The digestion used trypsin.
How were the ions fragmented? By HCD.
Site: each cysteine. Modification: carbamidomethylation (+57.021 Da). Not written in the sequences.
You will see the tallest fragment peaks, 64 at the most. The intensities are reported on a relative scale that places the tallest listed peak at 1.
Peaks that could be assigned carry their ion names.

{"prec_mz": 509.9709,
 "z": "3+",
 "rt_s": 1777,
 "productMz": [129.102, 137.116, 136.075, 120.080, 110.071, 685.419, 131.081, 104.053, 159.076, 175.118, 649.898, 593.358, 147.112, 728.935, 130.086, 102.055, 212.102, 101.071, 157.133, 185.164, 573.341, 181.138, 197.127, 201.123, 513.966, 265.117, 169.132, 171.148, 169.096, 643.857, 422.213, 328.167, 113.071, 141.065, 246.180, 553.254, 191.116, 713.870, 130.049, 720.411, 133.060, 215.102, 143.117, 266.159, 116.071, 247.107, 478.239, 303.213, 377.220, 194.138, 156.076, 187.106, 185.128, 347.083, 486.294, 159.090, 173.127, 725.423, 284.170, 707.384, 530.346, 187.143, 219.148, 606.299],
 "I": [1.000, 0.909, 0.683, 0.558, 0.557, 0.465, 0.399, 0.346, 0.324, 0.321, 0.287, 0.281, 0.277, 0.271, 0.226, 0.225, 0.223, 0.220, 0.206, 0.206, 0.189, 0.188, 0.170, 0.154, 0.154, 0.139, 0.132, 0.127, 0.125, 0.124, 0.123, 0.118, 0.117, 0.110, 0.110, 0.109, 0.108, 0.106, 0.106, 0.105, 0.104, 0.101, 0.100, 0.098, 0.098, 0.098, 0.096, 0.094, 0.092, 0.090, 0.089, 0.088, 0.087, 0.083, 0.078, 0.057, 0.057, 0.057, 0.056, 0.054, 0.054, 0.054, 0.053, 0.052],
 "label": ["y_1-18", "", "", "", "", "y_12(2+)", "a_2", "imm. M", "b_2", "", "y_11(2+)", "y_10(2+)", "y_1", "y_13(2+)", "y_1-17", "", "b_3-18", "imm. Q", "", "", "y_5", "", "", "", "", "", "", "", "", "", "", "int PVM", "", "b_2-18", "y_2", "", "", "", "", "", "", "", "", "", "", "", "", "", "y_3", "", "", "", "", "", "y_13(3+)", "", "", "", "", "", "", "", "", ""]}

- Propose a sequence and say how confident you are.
  ASAILRSQKPVMVK - very high, 99%